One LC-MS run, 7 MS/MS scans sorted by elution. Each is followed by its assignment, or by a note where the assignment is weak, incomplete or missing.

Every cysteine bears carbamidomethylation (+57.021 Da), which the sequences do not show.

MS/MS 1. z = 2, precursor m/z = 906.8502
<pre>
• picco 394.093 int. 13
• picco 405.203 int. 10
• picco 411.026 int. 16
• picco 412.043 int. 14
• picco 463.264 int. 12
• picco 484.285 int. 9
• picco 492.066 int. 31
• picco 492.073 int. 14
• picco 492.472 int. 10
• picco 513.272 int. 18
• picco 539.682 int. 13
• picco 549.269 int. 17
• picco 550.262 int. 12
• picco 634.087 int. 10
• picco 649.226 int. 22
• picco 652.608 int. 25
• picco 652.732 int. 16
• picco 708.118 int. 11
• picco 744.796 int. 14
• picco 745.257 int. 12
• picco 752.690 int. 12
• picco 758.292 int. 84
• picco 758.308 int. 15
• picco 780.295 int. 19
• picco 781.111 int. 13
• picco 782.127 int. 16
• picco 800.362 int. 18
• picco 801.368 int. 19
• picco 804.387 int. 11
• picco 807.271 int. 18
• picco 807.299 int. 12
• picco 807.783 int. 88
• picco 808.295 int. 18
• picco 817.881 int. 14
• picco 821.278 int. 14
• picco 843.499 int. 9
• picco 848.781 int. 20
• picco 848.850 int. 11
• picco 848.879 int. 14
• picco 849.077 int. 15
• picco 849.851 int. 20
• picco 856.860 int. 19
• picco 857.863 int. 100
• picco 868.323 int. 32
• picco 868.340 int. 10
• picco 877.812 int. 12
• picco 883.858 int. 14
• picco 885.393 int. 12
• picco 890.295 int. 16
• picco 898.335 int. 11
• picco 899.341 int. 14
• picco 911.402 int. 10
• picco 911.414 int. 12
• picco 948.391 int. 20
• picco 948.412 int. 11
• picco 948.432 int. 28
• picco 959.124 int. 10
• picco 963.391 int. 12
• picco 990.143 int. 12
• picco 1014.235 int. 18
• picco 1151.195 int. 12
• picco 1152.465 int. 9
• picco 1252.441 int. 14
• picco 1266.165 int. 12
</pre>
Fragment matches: 463.264 (b5-H3PO4), 549.269 (y5), 758.292 (y14-H3PO4^2+), 807.271 (y14^2+), 857.863 (prec-H3PO4^2+), 898.335 (prec-NH3^2+), 911.402 (y8), 1252.441 (y11)
Peptide call: AKPPS[Phospho]SSS[Phospho]TCTDSATR - 25% or AKPPS[Phospho]SS[Phospho]STCTDSATR - 15% or AKPPS[Phospho]S[Phospho]SSTCTDSATR - 15% or AKPPSSS[Phospho]S[Phospho]TCTDSATR - 5% or another sequence or form - 40%
Same sequence; the site is what is uncertain.

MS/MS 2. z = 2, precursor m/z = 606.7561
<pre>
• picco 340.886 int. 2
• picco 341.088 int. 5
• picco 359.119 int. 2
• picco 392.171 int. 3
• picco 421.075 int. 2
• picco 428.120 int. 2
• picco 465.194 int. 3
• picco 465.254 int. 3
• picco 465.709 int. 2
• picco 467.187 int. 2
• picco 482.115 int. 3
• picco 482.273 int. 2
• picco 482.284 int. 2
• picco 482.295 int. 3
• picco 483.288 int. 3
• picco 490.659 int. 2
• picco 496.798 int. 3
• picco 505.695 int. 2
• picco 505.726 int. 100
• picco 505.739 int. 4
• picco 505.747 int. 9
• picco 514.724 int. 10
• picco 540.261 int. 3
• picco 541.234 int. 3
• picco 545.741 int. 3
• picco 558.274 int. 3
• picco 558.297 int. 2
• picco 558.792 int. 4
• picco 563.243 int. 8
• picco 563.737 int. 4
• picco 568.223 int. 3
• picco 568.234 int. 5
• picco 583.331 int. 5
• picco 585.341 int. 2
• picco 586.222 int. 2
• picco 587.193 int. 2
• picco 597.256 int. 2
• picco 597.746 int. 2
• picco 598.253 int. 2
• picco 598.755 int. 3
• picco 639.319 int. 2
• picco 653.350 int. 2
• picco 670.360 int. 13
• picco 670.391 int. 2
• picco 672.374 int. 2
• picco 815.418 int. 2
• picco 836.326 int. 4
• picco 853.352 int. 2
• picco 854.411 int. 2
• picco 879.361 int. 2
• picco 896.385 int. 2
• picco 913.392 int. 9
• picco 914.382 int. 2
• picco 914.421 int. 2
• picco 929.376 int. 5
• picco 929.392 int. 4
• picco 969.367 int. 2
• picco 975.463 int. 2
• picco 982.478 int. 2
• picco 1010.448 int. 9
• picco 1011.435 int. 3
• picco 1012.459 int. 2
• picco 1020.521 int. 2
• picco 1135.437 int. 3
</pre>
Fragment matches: 341.088 (internal PY[Phospho]), 428.120 (internal PY[Phospho]S), 465.254 (y4-NH3), 482.284 (y4), 505.726 (y8^2+), 563.243 (y9^2+), 583.331 (y5), 597.746 (prec-H2O^2+), 598.253 (prec-H2O^2+ M+1), 598.755 (prec-H2O^2+ M+2), 670.360 (y6), 913.392 (y7), 1010.448 (y8)
Peptide call: SDPY[Phospho]STGHLR - 99%
Source protein: Bromodomain-containing protein 4 (BRD4, O60885)
Protein's organism: Homo sapiens

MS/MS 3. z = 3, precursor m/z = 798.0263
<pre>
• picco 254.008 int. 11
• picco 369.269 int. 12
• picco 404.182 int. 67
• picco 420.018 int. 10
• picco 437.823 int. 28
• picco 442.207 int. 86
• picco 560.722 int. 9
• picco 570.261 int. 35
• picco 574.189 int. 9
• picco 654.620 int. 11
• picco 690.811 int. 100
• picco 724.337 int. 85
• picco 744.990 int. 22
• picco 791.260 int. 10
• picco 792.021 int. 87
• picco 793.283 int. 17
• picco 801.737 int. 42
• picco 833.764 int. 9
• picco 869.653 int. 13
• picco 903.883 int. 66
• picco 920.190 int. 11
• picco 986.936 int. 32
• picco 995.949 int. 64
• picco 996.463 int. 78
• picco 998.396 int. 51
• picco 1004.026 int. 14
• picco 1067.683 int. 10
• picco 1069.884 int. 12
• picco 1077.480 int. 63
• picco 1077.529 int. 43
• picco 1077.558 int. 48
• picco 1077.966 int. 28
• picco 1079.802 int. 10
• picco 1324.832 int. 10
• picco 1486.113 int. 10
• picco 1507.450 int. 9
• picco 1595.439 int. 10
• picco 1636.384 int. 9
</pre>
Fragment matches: 442.207 (b8^2+), 690.811 (y10^2+), 792.021 (prec-H2O^3+), 986.936 (y16-H2O^2+), 995.949 (y16^2+), 1077.480 (y17^2+)
Peptide call: THYPAQQGEY[Phospho]QTHQPVYHK - 60% or THYPAQQGEYQTHQPVY[Phospho]HK - 30%
Same sequence; the site is what is uncertain.
Source protein: BAG family molecular chaperone regulator 3 (BAG3, O95817)
Protein's organism: Homo sapiens

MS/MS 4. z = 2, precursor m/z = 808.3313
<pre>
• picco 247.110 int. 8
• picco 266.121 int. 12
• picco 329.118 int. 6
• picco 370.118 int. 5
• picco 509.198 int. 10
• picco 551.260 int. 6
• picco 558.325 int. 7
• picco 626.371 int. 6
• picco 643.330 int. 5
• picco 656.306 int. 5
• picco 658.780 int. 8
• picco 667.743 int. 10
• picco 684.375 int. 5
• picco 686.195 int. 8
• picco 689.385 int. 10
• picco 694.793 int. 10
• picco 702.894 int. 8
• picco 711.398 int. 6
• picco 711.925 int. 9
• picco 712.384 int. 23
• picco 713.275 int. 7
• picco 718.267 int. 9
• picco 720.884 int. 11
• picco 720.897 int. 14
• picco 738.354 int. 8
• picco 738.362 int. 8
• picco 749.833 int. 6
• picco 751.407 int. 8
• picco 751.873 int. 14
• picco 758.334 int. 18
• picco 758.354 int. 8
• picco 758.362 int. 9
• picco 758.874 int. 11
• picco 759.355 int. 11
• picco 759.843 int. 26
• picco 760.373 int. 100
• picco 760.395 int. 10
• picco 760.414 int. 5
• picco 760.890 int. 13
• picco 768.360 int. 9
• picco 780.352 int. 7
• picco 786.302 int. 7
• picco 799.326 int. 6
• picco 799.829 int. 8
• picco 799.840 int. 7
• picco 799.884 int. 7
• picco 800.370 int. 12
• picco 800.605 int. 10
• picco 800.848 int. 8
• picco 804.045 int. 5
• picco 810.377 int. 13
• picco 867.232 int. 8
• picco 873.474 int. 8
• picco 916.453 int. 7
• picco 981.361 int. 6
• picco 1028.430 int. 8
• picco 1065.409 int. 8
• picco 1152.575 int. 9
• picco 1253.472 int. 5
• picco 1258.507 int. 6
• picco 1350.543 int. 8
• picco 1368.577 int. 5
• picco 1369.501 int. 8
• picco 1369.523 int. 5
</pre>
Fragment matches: 266.121 (b2), 551.260 (b5), 759.355 (prec-H3PO4^2+), 799.326 (prec-H2O^2+), 799.829 (prec-NH3^2+), 1065.409 (y9), 1253.472 (b11), 1350.543 (y12)
Peptide call: HQGDLSSGY[Phospho]LDDTK - 50% or HQGDLS[Phospho]SGYLDDTK - 5% or another sequence or form - 45%
Same sequence; the site is what is uncertain.

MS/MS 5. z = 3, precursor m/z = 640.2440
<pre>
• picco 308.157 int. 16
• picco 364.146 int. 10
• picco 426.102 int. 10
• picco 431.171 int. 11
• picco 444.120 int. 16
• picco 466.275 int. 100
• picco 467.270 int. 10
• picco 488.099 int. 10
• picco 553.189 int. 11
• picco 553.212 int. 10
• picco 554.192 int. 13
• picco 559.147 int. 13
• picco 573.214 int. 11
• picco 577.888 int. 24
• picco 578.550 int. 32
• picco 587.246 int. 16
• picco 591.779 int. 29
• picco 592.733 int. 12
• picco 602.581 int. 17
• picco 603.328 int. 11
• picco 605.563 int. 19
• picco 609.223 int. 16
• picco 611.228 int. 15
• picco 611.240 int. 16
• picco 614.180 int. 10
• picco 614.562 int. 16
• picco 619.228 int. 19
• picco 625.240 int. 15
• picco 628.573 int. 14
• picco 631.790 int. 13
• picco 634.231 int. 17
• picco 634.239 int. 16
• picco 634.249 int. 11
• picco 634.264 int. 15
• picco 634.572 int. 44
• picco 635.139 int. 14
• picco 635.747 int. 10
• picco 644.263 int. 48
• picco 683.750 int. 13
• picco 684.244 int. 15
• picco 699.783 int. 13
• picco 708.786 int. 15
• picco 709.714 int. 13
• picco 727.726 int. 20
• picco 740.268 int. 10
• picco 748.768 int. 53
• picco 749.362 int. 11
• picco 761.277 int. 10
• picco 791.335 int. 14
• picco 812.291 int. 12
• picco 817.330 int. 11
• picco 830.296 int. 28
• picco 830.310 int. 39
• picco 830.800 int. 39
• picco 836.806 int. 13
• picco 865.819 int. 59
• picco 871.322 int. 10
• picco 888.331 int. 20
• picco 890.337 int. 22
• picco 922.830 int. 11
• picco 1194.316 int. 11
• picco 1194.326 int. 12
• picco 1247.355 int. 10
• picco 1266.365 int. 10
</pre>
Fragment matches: 466.275 (y4), 603.328 (y5), 611.228 (y13^3+), 614.180 (b5-H2O), 634.239 (prec-H2O^3+), 634.572 (prec-NH3^3+), 635.747 (y9-NH3^2+), 644.263 (y9^2+), 699.783 (y10-H2O^2+), 708.786 (y10^2+), 749.362 (y6-NH3), 830.296 (y11^2+), 830.800 (y11^2+ M+1), 865.819 (y12^2+)
Peptide call: STAY[Phospho]EDY[Phospho]YYHPPPR - 40% or STAYEDY[Phospho]Y[Phospho]YHPPPR - 25% or STAYEDY[Phospho]YY[Phospho]HPPPR - 10% or STAY[Phospho]EDYY[Phospho]YHPPPR - 5% or another sequence or form - 20%
Same sequence; the site is what is uncertain.

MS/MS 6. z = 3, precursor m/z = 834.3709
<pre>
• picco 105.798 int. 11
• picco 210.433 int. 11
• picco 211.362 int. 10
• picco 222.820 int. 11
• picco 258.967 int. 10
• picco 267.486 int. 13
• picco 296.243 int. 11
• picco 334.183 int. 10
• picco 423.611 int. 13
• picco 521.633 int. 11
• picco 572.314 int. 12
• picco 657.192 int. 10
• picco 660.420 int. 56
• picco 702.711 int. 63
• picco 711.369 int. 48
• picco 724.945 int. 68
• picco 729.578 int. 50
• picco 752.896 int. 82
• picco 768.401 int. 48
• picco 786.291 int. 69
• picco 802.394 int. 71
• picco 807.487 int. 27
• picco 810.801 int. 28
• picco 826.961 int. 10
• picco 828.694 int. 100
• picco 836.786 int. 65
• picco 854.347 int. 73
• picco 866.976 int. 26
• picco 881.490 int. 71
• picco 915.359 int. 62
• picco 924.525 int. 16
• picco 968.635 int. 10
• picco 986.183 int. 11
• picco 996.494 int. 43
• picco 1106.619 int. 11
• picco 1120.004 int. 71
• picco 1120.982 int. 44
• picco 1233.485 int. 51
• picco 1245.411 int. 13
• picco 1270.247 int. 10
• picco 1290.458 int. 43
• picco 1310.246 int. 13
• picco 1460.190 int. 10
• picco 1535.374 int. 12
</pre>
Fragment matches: 711.369 (y6), 768.401 (y7), 810.801 (b15^2+), 828.694 (prec-NH3^3+), 996.494 (y9), 1233.485 (b11)
Peptide call: VY[Phospho]ATDDRSSTGGQSDLGYNSLSK - 55% or another sequence or form - 45%

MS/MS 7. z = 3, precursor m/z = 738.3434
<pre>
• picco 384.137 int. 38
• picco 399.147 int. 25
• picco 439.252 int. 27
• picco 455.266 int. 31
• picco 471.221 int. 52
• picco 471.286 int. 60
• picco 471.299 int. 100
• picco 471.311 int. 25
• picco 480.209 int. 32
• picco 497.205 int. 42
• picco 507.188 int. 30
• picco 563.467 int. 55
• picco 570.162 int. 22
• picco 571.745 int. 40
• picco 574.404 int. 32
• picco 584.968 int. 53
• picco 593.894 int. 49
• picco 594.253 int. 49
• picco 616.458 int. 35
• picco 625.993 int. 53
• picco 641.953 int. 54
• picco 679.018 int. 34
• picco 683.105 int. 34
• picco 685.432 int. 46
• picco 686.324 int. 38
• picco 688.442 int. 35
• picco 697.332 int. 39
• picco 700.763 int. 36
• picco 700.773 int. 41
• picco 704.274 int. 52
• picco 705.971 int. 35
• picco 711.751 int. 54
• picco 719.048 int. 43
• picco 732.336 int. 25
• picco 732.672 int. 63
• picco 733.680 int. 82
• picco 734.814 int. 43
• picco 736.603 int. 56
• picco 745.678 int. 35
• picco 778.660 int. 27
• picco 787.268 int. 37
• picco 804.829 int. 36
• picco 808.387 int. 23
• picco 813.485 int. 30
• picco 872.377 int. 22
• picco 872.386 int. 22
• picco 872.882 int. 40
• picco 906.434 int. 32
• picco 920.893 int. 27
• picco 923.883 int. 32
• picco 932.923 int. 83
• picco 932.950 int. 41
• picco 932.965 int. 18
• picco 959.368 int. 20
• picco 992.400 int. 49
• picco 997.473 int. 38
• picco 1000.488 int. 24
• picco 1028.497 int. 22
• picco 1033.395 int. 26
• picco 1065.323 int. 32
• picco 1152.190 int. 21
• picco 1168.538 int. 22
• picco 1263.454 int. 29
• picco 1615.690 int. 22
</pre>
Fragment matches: 471.221 (b9^2+), 471.299 (y4), 685.432 (y6), 700.773 (b12^2+), 732.336 (prec-H2O^3+), 732.672 (prec-NH3^3+), 813.485 (y7), 932.923 (y16^2+), 1168.538 (y9-NH3)
Peptide call: GYKPPDEGPSEY[Phospho]QTIPLNK - 70% or GY[Phospho]KPPDEGPSEYQTIPLNK - 10% or GYKPPDEGPS[Phospho]EYQTIPLNK - 10%
Same sequence; the site is what is uncertain.
Source protein: COP9 signalosome complex subunit 5 (COPS5, Q92905)
Protein's organism: Homo sapiens

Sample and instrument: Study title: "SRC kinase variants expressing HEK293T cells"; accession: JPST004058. The origin of the sample is Homo sapiens. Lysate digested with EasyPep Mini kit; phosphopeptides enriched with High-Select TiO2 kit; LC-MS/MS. Conditions of this sample: strain: HEK293T; material: cell lysate; extract: TiO2 phosphopeptide enrichment. The proteins had been digested by trypsin.